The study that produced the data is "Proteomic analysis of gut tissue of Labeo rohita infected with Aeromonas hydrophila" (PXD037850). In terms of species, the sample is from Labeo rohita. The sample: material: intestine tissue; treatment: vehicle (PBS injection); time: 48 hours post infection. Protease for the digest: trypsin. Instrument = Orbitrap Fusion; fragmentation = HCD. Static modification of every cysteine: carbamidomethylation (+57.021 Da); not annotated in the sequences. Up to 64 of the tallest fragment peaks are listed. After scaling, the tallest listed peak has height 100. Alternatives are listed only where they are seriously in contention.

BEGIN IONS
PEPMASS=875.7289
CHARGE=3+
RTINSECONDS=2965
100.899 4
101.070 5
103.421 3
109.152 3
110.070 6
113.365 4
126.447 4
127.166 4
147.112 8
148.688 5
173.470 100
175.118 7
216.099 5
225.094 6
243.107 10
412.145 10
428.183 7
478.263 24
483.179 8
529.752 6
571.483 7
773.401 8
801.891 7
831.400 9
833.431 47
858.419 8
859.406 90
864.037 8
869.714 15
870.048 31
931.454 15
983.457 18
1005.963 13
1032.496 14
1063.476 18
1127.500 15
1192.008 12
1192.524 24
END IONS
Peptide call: QNEGADYWDRETQTASGTHPSFK [90%]
Formula: C112H161N33O41
Theoretical neutral mass: 2624.1528 Da
Intensity explained: 38%
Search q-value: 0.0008
Measured neutral mass: 2624.165 Da
Residues whose order the peaks leave open: Q1-N2, G4-A5, Y7-W8, D9-Q13, A15-S16, G17-H19, P20-F22
Labelled peaks: y_1 = 147.112, y_4 = 478.263, y_7 = 773.401, y_9 = 931.454, y_10 = 1032.496, y_15²⁺ = 831.400, y_17²⁺ = 1005.963, y_18²⁺ = 1063.476, y_20²⁺ = 1127.500, y_21²⁺ = 1192.008, b_2 = 243.107, b_2-H2O = 225.094, b_4-NH3 = 412.145, b_5-NH3 = 483.179, a_1 = 101.070, precursor-H2O³⁺ = 869.714, precursor-NH3³⁺ = 870.048, immonium H = 110.070